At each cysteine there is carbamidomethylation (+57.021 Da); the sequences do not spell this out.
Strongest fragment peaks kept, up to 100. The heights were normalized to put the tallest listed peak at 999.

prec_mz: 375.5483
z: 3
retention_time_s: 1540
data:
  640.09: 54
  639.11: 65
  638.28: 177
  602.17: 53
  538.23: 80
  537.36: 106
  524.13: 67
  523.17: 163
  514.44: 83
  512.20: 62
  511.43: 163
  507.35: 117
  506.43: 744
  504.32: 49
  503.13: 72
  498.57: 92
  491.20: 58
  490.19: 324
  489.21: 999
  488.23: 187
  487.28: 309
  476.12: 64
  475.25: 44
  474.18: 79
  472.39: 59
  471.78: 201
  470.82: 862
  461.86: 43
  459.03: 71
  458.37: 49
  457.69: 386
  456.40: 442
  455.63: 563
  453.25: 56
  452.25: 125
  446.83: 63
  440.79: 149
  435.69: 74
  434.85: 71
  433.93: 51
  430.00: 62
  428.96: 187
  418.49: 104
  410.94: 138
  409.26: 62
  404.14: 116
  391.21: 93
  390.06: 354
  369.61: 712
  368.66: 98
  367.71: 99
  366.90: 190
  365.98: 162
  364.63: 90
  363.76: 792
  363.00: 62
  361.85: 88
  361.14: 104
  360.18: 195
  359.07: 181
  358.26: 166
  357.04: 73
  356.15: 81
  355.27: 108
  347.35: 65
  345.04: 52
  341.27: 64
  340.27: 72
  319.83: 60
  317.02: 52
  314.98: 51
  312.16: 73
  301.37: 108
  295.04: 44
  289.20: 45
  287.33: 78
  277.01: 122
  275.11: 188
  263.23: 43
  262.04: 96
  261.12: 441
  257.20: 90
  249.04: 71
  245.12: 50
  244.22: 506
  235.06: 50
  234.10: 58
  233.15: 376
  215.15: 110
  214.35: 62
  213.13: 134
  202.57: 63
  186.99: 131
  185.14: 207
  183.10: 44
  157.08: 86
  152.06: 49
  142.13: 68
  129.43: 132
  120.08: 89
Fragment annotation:
  275.11 y2
  390.06 y3
  487.28 y4
  244.22 y4++
  602.17 y5
  457.69 y9++
  514.44 y10++
  452.25 b5
  523.17 b6
  638.28 b7
  183.10 a2
  369.61 p-H2O+++
  391.21 y3 13C
  524.13 b6 13C
  639.11 b7 13C
Top candidate: PLGLAADPDKK (high)
Modifications: none | Elemental formula: C50H85N13O16 | Matched intensity: 21% | Backbone bonds with an ion: 7 of 10 | Neutral mass: 1123.623 Da | Residues the ladder does not order: G3-A5

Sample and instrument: Cleavage enzyme: trypsin. Fragmentation technique: CID. Fragment masses are of low resolution, good to about 0.5 m/z.